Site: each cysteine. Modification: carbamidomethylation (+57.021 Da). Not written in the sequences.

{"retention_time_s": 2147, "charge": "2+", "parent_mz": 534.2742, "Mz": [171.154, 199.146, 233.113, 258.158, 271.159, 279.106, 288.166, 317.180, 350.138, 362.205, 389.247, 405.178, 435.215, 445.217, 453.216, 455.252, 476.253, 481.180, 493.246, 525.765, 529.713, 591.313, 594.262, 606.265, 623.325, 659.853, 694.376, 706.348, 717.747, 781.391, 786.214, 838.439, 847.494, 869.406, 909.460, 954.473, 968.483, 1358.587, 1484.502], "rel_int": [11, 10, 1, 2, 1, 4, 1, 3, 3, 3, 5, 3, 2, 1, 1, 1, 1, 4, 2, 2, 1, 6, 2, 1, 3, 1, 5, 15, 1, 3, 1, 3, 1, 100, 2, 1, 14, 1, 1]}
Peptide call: VVYDAMIEK, 99%
Formula: C48H78N10O15S | Monoisotopic mass: 1066.5369 Da | Mass error: -2.8 ppm | Matched intensity: 72% | Bond coverage: 5 of 8 | Measured neutral mass: 1066.534 Da | Order not fixed by the main ion series: A5-M6, I7-K9
Fragment ions: 389.25 -> y3 | 591.31 -> y5 | 706.35 -> y6 | 869.41 -> y7 | 435.22 -> y7++ | 968.48 -> y8 | 199.15 -> b2 | 362.21 -> b3 | 525.77 -> precursor-NH3++ | 350.14 -> internal-YDA | 445.22 -> internal-AMIE | 481.18 -> internal-YDAM

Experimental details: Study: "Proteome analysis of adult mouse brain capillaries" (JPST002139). Sampled organism(s): Mus musculus. Brain capillary fractions isolated from single mouse brains and whole brain lysates; trypsin digestion with phase transfer surfactant; nanoLC on TripleTOF, information-dependent acquisition (IDA) and DIA/SWATH for quantification. Experimental condition: time: adult. Proteolysis: trypsin. Instrument for these spectra: TripleTOF 5600.